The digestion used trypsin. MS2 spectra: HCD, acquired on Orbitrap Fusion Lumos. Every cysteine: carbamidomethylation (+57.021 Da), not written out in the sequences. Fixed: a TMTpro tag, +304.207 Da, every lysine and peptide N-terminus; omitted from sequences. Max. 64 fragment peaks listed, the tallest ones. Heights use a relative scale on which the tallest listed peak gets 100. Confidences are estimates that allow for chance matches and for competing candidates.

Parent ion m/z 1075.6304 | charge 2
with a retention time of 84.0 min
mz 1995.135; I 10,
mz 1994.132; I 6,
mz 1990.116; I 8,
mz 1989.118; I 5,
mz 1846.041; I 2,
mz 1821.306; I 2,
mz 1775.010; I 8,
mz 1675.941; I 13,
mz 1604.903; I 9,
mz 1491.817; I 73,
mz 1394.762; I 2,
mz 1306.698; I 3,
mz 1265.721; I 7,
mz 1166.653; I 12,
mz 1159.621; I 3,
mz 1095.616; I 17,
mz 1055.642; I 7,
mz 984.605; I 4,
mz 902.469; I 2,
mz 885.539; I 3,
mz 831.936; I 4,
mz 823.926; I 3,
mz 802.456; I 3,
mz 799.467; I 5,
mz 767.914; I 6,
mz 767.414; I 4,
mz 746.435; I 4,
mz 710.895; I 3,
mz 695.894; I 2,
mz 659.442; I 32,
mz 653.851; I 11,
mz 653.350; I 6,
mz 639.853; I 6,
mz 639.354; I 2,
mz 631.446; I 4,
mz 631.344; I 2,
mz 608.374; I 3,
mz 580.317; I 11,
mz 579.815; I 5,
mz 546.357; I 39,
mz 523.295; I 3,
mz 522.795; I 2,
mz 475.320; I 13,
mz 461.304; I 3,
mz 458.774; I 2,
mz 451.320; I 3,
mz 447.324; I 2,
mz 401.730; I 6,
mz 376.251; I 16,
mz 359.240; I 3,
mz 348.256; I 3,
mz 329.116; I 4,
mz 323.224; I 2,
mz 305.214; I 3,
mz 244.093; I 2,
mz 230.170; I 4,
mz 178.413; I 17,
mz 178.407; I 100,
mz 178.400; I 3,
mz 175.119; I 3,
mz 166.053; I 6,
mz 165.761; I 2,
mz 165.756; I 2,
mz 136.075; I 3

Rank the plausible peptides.
AVALPEVAPAQPLTEALR
Assignment confidence: near certain, 99%

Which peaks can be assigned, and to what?
175.119 y1, 359.240 y3, 799.467 y7, 1095.616 y10, 1166.653 y11, 1265.721 y12, 1394.762 y13, 1491.817 y14, 1604.903 y15, 1675.941 y16, 1775.010 y17, 376.251 b1, 475.320 b2, 546.357 b3, 659.442 b4, 885.539 b6, 984.605 b7, 1055.642 b8, 1846.041 b16-NH3, 348.256 a1, 447.324 a2, 631.446 a4, 305.214 cleaved tag